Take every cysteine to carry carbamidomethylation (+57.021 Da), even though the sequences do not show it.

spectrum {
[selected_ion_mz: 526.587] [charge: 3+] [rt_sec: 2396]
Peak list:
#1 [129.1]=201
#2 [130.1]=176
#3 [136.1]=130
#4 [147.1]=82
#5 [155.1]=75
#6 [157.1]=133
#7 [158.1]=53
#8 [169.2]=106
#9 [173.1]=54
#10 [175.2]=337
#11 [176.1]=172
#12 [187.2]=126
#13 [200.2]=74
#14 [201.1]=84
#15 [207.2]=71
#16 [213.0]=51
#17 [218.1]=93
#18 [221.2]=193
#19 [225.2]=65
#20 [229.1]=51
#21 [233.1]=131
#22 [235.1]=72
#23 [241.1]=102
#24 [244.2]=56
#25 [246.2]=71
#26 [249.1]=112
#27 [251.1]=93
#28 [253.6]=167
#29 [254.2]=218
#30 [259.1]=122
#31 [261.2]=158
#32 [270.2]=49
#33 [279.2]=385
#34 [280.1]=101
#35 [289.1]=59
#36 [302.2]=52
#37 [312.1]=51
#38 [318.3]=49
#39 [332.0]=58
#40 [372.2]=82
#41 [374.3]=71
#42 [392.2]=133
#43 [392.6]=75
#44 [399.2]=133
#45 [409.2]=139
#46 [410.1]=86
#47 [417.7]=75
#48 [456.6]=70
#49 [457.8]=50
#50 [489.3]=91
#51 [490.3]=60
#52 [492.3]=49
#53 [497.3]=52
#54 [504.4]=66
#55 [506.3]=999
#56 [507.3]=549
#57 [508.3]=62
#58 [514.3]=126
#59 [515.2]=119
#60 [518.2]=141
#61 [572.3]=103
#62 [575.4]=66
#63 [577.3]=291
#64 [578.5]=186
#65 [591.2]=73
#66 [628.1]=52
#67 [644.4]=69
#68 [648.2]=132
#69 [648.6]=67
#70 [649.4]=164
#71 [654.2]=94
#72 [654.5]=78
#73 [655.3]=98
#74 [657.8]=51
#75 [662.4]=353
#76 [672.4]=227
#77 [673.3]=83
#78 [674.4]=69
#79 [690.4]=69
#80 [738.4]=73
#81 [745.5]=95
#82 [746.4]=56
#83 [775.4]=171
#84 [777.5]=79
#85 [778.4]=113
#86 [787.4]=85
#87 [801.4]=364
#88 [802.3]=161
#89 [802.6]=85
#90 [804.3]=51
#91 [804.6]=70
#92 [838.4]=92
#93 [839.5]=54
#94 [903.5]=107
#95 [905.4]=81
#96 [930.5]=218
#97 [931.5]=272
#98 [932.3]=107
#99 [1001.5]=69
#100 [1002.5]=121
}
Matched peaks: [(129.1, "a1"), (136.1, "imm(Y)"), (157.1, "y1-H2O"), (175.2, "y1"), (200.2, "b3^2"), (246.2, "y2"), (253.6, "y4^2"), (270.2, "b2"), (392.2, "y3-NH3 or b7-H2O^2"), (399.2, "b3"), (409.2, "y3"), (489.3, "y4-NH3"), (497.3, "b4-NH3"), (504.4, "y9^2"), (506.3, "y4"), (514.3, "b4"), (577.3, "y5"), (644.4, "a6"), (672.4, "b6"), (673.3, "b6 isotope"), (777.5, "y7"), (801.4, "b7"), (802.3, "b7 isotope"), (930.5, "b8"), (1001.5, "b9")]
Top candidate: RLEDGTEEAAPYAR
Conf.: confident
Monoisotopic mass: 1576.7481 Da | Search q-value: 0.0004 | Taxon: Prymnesium parvum | Measured neutral mass: 1576.739 Da

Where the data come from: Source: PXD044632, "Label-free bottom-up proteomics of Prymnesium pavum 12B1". Source species: Prymnesium parvum. Recorded for this sample: strain: 12B1; material: lyophilized cell pellet; extract: tryptic peptides (urea/SDS lysate). Digestion: trypsin. Measured on Orbitrap Fusion (HCD). MS2 resolution: low (0.5 m/z tolerance).